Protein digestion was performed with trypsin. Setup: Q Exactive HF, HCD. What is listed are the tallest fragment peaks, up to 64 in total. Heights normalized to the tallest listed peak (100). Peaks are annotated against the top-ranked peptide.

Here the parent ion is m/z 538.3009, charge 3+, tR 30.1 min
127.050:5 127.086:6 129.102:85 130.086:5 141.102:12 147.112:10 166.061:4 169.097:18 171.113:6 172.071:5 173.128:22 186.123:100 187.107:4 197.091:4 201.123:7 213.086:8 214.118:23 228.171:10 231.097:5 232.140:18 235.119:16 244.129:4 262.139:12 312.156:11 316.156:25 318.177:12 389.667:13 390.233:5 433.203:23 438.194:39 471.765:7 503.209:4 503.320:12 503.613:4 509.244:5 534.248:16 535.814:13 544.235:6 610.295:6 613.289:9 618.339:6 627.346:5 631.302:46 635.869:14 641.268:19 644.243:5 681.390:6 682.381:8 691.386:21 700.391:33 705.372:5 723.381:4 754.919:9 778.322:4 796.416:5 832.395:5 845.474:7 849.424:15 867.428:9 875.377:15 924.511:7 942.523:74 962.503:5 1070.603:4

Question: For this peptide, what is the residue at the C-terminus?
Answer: K = lysine.

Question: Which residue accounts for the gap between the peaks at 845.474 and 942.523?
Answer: Here the gap is 97.049, a match for proline (P) with its residue mass of 97.053.

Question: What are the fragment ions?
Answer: 129.10 (y1-H2O), 130.09 (y1-NH3), 147.11 (y1), 186.12 (a2), 187.11 (y3-NH3++), 197.09 (b2-NH3), 214.12 (b2), 244.13 (y2-H2O), 262.14 (y2), 390.23 (y3), 471.77 (y9++), 503.32 (y4), 535.81 (y10++), 618.34 (y5), 635.87 (y12++), 691.39 (y13-H2O++), 700.39 (y13++), 845.47 (y8), 924.51 (y9-H2O), 942.52 (y9)

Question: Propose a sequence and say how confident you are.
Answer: NVETVKPGGLDLKDK 99%

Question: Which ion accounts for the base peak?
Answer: m/z 186.123 is labelled a2, which refers to the first 2 residues (NV), charge 1+, minus CO.

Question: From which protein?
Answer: Small ribosomal subunit protein uS5 (rpsE, A0A1H4NCK1, Maribacter dokdonensis), residues 7 to 21.